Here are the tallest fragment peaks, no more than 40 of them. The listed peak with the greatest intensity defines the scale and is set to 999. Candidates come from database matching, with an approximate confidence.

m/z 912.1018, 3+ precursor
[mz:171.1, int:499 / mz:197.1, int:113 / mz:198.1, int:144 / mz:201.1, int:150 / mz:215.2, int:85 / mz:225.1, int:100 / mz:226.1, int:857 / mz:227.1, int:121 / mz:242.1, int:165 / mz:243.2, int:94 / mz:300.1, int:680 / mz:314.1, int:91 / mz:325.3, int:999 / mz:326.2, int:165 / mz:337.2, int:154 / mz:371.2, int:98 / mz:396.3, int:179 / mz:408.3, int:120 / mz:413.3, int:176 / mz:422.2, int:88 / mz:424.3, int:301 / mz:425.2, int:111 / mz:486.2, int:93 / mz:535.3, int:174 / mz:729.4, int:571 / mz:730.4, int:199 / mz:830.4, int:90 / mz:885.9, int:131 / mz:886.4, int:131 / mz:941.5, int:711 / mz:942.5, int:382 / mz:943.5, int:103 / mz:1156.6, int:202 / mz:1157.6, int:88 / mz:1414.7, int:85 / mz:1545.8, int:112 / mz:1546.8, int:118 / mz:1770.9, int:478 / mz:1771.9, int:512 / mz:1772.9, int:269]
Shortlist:
- VAELQPQVVPQMEESQPDGHLC[Carbamidomethyl]SR [0.90]
Molecular formula: C114H184N34O40S2
Calculated monoisotopic mass: 2733.2850 Da
Error: -0.5 ppm
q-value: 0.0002
Neutral mass: 2733.284 Da
Peak identities: 941.5 -> y8, 300.1 -> b3, 729.4 -> y6, 1771.9 -> y15 isotope, 171.1 -> b2, 1770.9 -> y15, 942.5 -> y8 isotope, 1156.6 -> y10, 730.4 -> y6 isotope, 413.3 -> b4, 535.3 -> y4, 885.9 -> y15^2+, 1546.8 -> y13 isotope, 1545.8 -> y13, 1157.6 -> y10 isotope, 422.2 -> y3, 1414.7 -> y12

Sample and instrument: The peptides result from digestion with trypsin. Fragmentation type: HCD. Fragments were measured at unit resolution, so match them within 0.5 m/z.